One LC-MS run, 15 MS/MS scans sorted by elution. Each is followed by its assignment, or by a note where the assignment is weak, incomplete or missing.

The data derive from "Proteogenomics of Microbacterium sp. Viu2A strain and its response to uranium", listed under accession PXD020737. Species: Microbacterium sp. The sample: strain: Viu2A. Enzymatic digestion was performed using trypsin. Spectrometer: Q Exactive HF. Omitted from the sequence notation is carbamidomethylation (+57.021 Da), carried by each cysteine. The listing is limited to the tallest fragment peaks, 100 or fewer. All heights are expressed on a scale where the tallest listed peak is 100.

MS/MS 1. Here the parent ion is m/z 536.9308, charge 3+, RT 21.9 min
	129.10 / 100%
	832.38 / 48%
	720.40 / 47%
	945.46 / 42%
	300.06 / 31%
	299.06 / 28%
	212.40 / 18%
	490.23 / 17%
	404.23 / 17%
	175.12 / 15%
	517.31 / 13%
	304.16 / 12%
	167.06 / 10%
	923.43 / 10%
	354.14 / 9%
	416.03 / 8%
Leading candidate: KTYGHVSDGM(+15.99)IASAR (good, 90%)
Chemical formula: C67H109N21O23S; Theoretical neutral mass: 1607.7726 Da; Error: -1.3 ppm; Bond coverage: 5 of 14; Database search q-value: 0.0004; Source protein: Phenylalanine--tRNA ligase beta subunit (pheT, A0AAJ5VDG8); Location: 114-128; Stretches of unproven order: K1-V6, S7-G9, A12-A14
Annotation: y1 +R at 175.12 | y4 +ASA at 404.23 | y5 +I at 517.31 | y9 at 923.43 | b9 at 945.46

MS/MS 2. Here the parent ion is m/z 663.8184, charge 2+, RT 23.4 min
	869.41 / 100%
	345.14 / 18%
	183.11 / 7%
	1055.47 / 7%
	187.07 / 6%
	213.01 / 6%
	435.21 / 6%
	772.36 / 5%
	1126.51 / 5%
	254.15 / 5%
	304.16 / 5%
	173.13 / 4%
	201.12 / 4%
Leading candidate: ISAGEPGGPQEER (good, 90%)
Chemical formula: C54H87N17O22; Theoretical neutral mass: 1325.6212 Da; Error: +0.8 ppm; Bond coverage: 5 of 12; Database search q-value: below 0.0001; Stretches of unproven order: I1-S2, G4-E5, G7-E11, E12-R13
Annotation: y2 +ER at 304.16 | y7 at 772.36 | y8 +P at 869.41 | y8++ at 435.21 | y10 +GE at 1055.47 | y11 +A at 1126.51 | b2 +IS at 201.12 | b2-H2O at 183.11 | b3-H2O at 254.15 | a2 at 173.13 | internal GE at 187.07 | internal SAGE at 345.14

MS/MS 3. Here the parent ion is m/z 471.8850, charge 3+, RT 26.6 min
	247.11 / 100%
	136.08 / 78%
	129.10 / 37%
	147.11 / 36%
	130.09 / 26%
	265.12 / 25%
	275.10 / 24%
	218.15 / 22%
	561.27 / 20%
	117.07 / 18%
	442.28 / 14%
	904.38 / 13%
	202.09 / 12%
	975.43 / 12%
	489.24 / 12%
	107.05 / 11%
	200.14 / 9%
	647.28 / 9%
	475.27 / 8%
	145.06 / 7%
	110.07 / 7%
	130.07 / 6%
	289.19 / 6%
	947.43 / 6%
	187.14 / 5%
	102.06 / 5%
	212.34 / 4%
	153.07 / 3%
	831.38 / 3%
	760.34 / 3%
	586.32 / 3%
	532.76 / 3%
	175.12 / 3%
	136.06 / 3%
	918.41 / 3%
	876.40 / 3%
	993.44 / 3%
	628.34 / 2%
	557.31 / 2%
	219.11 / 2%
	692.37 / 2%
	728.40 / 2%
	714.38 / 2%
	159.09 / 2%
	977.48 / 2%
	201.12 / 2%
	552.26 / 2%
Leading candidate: EYGSGSSRDWAAK (firm, 99%)
Chemical formula: C60H88N18O22; Theoretical neutral mass: 1412.6321 Da; Error: +0.8 ppm; Bond coverage: 7 of 12; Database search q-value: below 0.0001; Stretches of unproven order: E1-Y2, G5-D9
Annotation: y1 +K at 147.11 | y2 +A at 218.15 | y3 +A at 289.19 | y4 +W at 475.27 | y9 at 977.48 | y9++ at 489.24 | y10++ +S at 532.76 | y11++ +G at 561.27 | y1-H2O at 129.10 | y1-NH3 at 130.09 | y2-H2O at 200.14 | y2-NH3 at 201.12 | y11-H2O++ at 552.26 | b2-H2O at 275.10 | a1 at 102.06 | a2 at 265.12 | internal GS-CO at 117.07 | internal GS at 145.06 | immonium Y at 136.08 | immonium W at 159.09

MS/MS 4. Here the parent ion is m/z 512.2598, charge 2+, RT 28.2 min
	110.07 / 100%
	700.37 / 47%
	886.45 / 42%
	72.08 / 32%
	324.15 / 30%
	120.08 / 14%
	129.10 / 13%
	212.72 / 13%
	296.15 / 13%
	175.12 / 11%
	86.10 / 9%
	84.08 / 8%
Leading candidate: HWNVGPGTR (good, 90%)
Chemical formula: C45H66N16O12; Theoretical neutral mass: 1022.5046 Da; Error: +0.4 ppm; Bond coverage: 3 of 8; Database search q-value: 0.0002; Stretches of unproven order: N3-T8
Annotation: y1 +R at 175.12 | y7 at 700.37 | y8 +W at 886.45 | b2 +HW at 324.15 | a2 at 296.15 | immonium V at 72.08 | immonium H at 110.07

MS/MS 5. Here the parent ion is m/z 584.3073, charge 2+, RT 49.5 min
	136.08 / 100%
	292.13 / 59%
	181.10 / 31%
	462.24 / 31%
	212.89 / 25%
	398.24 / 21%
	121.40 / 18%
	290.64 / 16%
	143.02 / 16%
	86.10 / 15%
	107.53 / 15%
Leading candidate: YQITSIPAM(+15.99)K (tentative, 60%)
Annotation: y4 at 462.24 | b2 +YQ at 292.13 | y4-CH4SO at 398.24 | immonium L/I at 86.10 | immonium Y at 136.08

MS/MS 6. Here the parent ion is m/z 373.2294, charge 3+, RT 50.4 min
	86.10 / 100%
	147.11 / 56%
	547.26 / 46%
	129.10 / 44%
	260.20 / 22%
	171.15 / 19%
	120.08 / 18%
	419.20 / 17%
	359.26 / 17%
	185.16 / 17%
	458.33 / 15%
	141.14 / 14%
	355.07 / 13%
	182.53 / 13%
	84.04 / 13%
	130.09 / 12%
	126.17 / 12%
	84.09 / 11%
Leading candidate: FRDQIVVIK (firm, 99%)
Chemical formula: C52H88N14O13; Theoretical neutral mass: 1116.6655 Da; Error: +0.8 ppm; Bond coverage: 6 of 8; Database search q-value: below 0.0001; Source protein: Acetylglutamate kinase (argB, A0ACD4B9X3); Location: 29-37; Stretches of unproven order: F1-D3
Annotation: y1 +K at 147.11 | y2 +I at 260.20 | y3 +V at 359.26 | y4 +V at 458.33 | b3 +FRD at 419.20 | b4 +Q at 547.26 | y1-H2O at 129.10 | y1-NH3 at 130.09 | immonium Q-NH3 at 84.04 | immonium L/I at 86.10 | immonium F at 120.08

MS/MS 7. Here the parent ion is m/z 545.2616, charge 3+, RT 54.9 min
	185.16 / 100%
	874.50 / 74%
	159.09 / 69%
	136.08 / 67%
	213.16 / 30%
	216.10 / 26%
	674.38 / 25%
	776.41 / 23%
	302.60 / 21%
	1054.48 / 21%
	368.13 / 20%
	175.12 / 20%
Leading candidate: VIYGM(+15.99)YDGGFRPDK (tentative, 60%)
Annotation: y7 at 776.41 | y9 +YD at 1054.48 | b2 +VI at 213.16 | a2 at 185.16 | internal YGM(+15.99) at 368.13 | immonium Y at 136.08

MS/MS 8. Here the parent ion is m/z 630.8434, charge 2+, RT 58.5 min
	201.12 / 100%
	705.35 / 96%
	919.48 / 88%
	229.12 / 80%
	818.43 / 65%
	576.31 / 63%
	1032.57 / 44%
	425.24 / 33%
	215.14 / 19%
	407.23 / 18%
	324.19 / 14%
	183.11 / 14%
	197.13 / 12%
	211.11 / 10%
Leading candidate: EVLTIEGSVASR (good, 90%)
Chemical formula: C53H93N15O20; Theoretical neutral mass: 1259.6721 Da; Error: +0.1 ppm; Bond coverage: 5 of 11; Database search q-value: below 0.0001; Stretches of unproven order: E1-V2, G7-R12
Annotation: y6 at 576.31 | y7 +E at 705.35 | y8 +I at 818.43 | y9 +T at 919.48 | y10 +L at 1032.57 | b2 +EV at 229.12 | b2-H2O at 211.11 | b3-H2O at 324.19 | b4-H2O at 425.24 | a2 at 201.12 | internal LT-H2O at 197.13 | internal LT at 215.14

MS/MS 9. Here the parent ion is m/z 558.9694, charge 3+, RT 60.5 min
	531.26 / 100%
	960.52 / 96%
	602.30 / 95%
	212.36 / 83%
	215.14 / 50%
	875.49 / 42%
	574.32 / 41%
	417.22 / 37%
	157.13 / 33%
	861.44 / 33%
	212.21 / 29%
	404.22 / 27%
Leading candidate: LAEDRYLVIANAGNR (good, 90%)
Chemical formula: C72H119N23O23; Theoretical neutral mass: 1673.8849 Da; Error: +0.9 ppm; Bond coverage: 5 of 14; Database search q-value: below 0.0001; Stretches of unproven order: L1-L7, A12-R15
Annotation: y4 at 417.22 | y5 +N at 531.26 | y6 +A at 602.30 | b7 at 861.44 | b8 +V at 960.52 | a2 at 157.13

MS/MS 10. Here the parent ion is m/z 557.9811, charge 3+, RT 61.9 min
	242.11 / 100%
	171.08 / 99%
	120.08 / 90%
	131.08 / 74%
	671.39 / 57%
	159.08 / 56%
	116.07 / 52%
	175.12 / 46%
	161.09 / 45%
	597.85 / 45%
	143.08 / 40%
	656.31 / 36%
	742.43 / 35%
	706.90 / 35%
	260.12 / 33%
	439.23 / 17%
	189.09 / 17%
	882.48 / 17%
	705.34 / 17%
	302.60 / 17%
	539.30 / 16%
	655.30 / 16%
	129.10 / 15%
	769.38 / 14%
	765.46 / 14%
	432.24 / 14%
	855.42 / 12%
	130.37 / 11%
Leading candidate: STAAFGGQGIILPQRR (good, 90%)
Chemical formula: C73H122N24O21; Theoretical neutral mass: 1670.9216 Da; Error: -0.1 ppm; Bond coverage: 5 of 15; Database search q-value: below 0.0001; Source protein: 23S rRNA (Guanosine(2251)-2'-O)-methyltransferase RlmB (rlmB, A0ACD4B478); Location: 204-219; Stretches of unproven order: S1-T2, G6-R15
Annotation: y1 +R at 175.12 | y11++ at 597.85 | y12++ +F at 671.39 | y13++ +A at 706.90 | y14++ +A at 742.43 | b2 +ST at 189.09 | b3 +A at 260.12 | y4-NH3 at 539.30 | y6-NH3 at 765.46 | b2-H2O at 171.08 | b3-H2O at 242.11 | a2 at 161.09 | internal AA at 143.08 | immonium F at 120.08

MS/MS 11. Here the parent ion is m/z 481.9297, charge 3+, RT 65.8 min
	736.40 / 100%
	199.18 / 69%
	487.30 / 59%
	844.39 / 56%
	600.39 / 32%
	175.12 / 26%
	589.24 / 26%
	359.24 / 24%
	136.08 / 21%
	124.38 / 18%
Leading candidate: MGRDEIAALQLAR (good, 90%)
Chemical formula: C60H106N20O19S; Theoretical neutral mass: 1442.7664 Da; Error: +0.6 ppm; Bond coverage: 5 of 12; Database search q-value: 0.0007; Stretches of unproven order: M1-E5, I6-A8, L11-A12
Annotation: y1 +R at 175.12 | y3 +LA at 359.24 | y4 +Q at 487.30 | y5 +L at 600.39 | b5 at 589.24 | b8 +IAA at 844.39

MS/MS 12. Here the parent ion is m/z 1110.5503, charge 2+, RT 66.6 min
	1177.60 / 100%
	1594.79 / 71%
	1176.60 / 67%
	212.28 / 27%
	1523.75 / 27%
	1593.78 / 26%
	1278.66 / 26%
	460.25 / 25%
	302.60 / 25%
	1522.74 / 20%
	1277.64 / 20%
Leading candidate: AAENAGIASSATPTGSGFGLGGGAAK (tentative, 60%)
Annotation: y6 at 460.25 | y14 at 1176.60 | y15 +T at 1277.64 | y18 +SSA at 1522.74 | y19 +A at 1593.78 | y15 isotope at 1278.66 | y18 isotope at 1523.75

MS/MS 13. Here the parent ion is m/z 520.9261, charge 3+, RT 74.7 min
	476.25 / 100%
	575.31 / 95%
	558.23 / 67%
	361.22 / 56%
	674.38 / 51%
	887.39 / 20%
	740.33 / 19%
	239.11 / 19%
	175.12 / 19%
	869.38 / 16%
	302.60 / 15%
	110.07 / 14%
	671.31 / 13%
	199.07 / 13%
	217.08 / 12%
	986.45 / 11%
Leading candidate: HTFGDISEVVDVSR (firm, 99%)
Chemical formula: C67H105N19O24; Theoretical neutral mass: 1559.7580 Da; Error: -1.0 ppm; Bond coverage: 8 of 13; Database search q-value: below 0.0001; Source protein: Peptide chain release factor 2 (prfB, A0ACD4BA32); Location: 15-28; Stretches of unproven order: H1-T2, F3-D5, S7-E8, V12-S13
Annotation: y1 +R at 175.12 | y3 +VS at 361.22 | y4 +D at 476.25 | y5 +V at 575.31 | y6 +V at 674.38 | b2 +HT at 239.11 | b5 +FGD at 558.23 | b6 +I at 671.31 | b8 +SE at 887.39 | b9 +V at 986.45 | b7-H2O at 740.33 | b8-H2O at 869.38 | internal SE-H2O at 199.07 | internal SE at 217.08 | immonium H at 110.07

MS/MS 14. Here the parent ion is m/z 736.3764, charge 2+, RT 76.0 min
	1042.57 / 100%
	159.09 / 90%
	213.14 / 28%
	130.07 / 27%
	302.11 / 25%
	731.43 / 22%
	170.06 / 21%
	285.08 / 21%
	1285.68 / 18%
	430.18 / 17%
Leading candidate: WDQPDVEVTAIAK (good, 90%)
Chemical formula: C66H102N16O22; Theoretical neutral mass: 1470.7355 Da; Error: +1.9 ppm; Bond coverage: 4 of 12; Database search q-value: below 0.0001; Source protein: cytochrome-c oxidase (MLI01_10610, A0A4Y4B3I5); Location: 110-122; Stretches of unproven order: P4-V6, E7-K13
Annotation: y7 at 731.43 | y10 +PDV at 1042.57 | y12 +DQ at 1285.68 | b2 +WD at 302.11 | b3 +Q at 430.18 | immonium W at 159.09

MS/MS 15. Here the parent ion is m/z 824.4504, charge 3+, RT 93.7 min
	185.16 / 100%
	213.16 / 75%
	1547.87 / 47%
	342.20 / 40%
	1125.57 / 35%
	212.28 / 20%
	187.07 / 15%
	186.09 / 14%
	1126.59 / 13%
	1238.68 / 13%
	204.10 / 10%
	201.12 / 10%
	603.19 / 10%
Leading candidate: VLEVMAGSHPIVLPERPEVTLQG (good, 90%)
Chemical formula: C110H183N29O33S; Theoretical neutral mass: 2470.3254 Da; Error: +1.6 ppm; Bond coverage: 6 of 22; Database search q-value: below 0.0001; Stretches of unproven order: V1-L2, V4-H9, P10-V12, P14-L21, Q22-G23
Annotation: y2 +QG at 204.10 | y10 at 1125.57 | y11 +L at 1238.68 | y14 +PIV at 1547.87 | b2 +VL at 213.16 | b3 +E at 342.20 | y2-H2O at 186.09 | y2-NH3 at 187.07 | a2 at 185.16 | internal VT at 201.12